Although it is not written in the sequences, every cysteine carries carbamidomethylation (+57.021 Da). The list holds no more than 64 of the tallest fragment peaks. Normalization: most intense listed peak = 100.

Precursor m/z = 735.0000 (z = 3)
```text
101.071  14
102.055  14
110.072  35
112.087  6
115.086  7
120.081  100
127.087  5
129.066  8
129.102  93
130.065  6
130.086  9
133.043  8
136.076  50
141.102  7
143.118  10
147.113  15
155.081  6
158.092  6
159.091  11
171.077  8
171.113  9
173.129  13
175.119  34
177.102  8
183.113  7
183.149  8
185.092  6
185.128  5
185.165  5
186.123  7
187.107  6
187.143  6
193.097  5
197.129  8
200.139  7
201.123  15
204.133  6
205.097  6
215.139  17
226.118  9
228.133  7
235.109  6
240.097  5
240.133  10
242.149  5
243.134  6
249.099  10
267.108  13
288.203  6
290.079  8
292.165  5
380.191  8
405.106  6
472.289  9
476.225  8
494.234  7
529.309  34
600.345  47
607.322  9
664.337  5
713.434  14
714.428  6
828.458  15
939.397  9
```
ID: [Carbamyl]-EHINLGCDMDFDIAGPSIR 0.90
Modified residues: carbamylation on the N-terminus
Formula: C92H143N27O32S2
Precursor mass error: -2.4 ppm
Matched intensity: 41%
Bond coverage: 7 of 18
Order not fixed by the main ion series: E1-F11, P16-S17
Marked peaks: 120.081 is immonium F; 600.345 is y6; 110.072 is immonium H; 175.119 is y1; 529.309 is y5; 828.458 is y8; 713.434 is y7; 102.055 is immonium E; 226.118 is int AGP; 472.289 is y4; 133.043 is immonium C(cam); 228.133 is y4-17^2; 112.087 is immonium R-17; 288.203 is y2; 158.092 is y1-17; 242.149 is int IAG; 292.165 is y6-17^2

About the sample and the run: Sample species: Homo sapiens. Sample conditions: material: peripheral blood mononuclear cells; treatment: inflammatory stimulation; extract: nuclear proteins; method: Q Exactive LC-MS/MS. The digesting enzyme was trypsin. Peptide fragmentation: HCD.